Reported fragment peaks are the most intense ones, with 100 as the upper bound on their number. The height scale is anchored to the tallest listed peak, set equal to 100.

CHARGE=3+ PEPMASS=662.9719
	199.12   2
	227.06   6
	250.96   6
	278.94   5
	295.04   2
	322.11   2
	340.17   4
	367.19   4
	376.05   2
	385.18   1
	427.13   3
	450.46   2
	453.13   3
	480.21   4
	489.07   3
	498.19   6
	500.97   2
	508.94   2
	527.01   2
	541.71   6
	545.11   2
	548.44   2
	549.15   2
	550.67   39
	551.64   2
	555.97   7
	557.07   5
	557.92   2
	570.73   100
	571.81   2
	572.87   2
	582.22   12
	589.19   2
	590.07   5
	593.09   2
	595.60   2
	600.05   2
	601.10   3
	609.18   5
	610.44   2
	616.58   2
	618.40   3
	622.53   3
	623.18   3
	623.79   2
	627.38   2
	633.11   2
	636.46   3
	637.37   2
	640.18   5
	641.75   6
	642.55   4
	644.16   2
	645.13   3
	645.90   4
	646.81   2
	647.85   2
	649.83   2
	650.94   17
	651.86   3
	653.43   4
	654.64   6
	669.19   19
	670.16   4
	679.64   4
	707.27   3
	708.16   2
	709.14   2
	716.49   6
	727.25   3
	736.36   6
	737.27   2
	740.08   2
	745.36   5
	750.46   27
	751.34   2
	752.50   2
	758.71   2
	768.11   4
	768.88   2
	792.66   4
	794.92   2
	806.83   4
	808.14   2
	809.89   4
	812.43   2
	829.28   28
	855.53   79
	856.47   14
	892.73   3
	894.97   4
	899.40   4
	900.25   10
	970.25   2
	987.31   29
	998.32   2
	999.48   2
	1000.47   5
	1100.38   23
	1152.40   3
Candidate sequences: {"ELKDSEDSLDSVLCYDR": "fairly high"}
Molecular formula: C82H131N21O34S | Theoretical neutral mass: 1985.8888 Da | Error: +2.5 ppm | Bonds covered: 4 of 16 | Precursor neutral mass: 1985.894 Da | Order taken from the database: E1-L2, K3-D10, S11-V12, L13-C14, Y15-R17
Matched peaks:
453.13 → y3
582.22 → y15+++
650.94 → b12-H2O++
669.19 → y5
670.16 → y5 iso1
855.53 → y7
856.47 → y7 iso1

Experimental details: Proteins were subjected to digestion with trypsin. Fragmentation = CID. Fragment masses are of low resolution, good to about 0.5 m/z.